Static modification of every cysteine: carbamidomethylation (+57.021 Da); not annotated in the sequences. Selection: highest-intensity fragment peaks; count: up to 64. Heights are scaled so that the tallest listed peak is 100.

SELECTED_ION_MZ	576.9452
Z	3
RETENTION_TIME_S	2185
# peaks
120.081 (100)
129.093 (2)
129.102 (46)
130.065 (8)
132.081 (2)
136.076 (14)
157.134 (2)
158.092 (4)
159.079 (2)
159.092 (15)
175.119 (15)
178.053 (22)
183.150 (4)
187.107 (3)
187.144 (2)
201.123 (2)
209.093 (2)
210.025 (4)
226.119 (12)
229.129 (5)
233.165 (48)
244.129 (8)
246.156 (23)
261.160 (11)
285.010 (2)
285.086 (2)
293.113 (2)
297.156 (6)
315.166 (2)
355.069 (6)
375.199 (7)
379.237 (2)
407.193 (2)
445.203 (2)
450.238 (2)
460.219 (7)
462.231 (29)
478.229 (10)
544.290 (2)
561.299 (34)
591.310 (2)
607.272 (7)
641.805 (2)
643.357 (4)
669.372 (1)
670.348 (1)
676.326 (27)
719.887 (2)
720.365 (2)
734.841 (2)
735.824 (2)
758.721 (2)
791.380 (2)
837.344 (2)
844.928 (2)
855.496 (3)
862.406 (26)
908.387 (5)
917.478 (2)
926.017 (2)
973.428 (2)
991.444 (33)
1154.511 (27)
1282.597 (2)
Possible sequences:
#1 FLADKYEWDVSEAR (0.99)
Modifications: none | Formula: C79H113N19O25 | Intensity explained: 73% | Backbone bonds with an ion: 12 of 13 | Neutral mass: 1727.814 Da
Peak labels: imm(F) = 120.081 | imm(Y) = 136.076 | y1-17 = 158.092 | imm(W) = 159.092 | y1 = 175.119 | internal VS = 187.107 | y2-17 = 229.129 | a2 = 233.165 | internal DK = 244.129 | y2 = 246.156 | b2 = 261.160 | internal YE = 293.113 | internal ADK = 315.166 | y3 = 375.199 | internal DKY = 407.193 | y4-17 = 445.203 | y4 = 462.231 | internal ADKY = 478.229 | y5 = 561.299 | y10(2+) = 641.805 | y6 = 676.326 | b6-18 = 720.365 | y12(2+) = 734.841 | y13(2+) = 791.380 | y7 = 862.406 | y8-18 = 973.428 | y8 = 991.444 | y9 = 1154.511 | y10 = 1282.597

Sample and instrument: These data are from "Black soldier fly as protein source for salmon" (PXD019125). Derived from Salmo salar. Experimental condition: material: skin mucus; time: 7 weeks of feeding. Peptides were produced with trypsin as the protease. Fragmentation: HCD; instrument: Q Exactive.